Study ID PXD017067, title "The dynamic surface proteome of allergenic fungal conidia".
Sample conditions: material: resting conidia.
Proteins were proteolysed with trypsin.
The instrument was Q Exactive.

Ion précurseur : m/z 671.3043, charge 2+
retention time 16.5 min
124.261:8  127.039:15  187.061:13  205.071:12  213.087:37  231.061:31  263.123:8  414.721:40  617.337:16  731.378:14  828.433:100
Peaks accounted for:
213.09: internal PD
231.06: b2
414.72: y8++
617.34: y6
731.38: y7
828.43: y8
Leading candidate: DDAPDPNGSAVQR
Assignment confidence: very likely
PTMs: none; Formula: C53H84N18O23; Protein match: adenosine deaminase (AFUA_3G15090, Q4WZ26); Protein positions: 23-35; Precursor neutral mass: 1340.594 Da; Order not shown by the fragments: A3-D5, G8-R13